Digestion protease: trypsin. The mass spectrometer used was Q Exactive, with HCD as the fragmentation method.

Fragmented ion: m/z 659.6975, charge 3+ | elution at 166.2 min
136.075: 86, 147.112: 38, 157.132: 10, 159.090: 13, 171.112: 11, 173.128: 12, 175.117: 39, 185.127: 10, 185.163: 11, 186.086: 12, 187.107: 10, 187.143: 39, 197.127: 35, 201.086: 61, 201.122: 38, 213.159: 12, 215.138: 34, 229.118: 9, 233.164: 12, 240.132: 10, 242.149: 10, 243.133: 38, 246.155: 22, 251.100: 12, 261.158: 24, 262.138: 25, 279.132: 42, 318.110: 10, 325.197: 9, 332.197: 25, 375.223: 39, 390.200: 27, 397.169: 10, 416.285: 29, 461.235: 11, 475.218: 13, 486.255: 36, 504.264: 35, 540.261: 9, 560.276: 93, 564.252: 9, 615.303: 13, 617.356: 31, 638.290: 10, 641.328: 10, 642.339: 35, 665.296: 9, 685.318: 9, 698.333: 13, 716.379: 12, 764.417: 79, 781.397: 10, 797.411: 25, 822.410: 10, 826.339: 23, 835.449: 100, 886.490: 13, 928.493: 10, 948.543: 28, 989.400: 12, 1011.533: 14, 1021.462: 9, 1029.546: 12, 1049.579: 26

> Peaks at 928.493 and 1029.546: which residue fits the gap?
That is a gap of 101.053, so it matches threonine (T) (residue mass 101.048).

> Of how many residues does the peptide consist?
17 residues long.

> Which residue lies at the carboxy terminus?
K, lysine.

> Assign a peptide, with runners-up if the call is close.
EKDLETVLTLAFLEIDK (99%)

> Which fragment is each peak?
- y1, 147.112
- b2-H2O, 240.132
- y2, 262.138
- int(LAF), 332.197
- y3, 375.223
- int(FLE), 390.200
- int(AFLE), 461.235
- b4, 486.255
- y4, 504.264
- b5, 615.303
- y5, 617.356
- b6-H2O, 698.333
- y6, 764.417
- b7-H2O, 797.411
- y7, 835.449
- b8, 928.493
- y8, 948.543
- b9-H2O, 1011.533
- b9, 1029.546
- y9, 1049.579

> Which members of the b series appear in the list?
b4, b5, b8 and b9.

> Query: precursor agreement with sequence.
-0.6 ppm, based on a calculated m/z of 659.6979.

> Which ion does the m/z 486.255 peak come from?
Identity of m/z 486.255: b4 - the first 4 residues (EKDL), charge 1+.

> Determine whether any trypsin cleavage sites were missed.
1 altogether: after K2.